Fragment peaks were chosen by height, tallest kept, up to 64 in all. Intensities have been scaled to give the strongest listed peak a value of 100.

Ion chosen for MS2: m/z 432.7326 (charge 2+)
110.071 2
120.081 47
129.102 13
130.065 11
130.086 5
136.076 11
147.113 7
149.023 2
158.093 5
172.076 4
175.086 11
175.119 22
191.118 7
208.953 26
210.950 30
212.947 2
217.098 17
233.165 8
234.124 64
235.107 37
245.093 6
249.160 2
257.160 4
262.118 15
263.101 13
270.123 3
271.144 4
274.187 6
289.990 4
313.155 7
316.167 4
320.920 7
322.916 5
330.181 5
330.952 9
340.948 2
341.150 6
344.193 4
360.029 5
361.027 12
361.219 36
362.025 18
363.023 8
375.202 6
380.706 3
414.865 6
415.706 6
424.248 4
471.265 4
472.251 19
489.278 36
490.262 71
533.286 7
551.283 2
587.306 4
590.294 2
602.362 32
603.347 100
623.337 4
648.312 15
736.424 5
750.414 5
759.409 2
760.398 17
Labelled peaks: y1 = 175.119, y2 = 274.187, y3 = 361.219, y4 = 490.262, y5 = 603.347, y6 = 750.414, b2 = 262.118, b3 = 375.202, y1-NH3 = 158.093, y2-NH3 = 257.160, y3-NH3 = 344.193, y4-H2O = 472.251, b2-NH3 = 245.093, a2 = 234.124, immonium F = 120.081
Peptide call: NFIQ[Deamidated]SVR, 0.98
Modified residues: deamidation on Q4
Precursor mass error: +0.6 ppm
Intensity explained: 47%
Bond coverage: 6 of 6
Taxon: Homo sapiens
Order not fixed by the main ion series: none

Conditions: The sample is from Homo sapiens. Proteolytic enzyme: trypsin. Peptide fragmentation: HCD.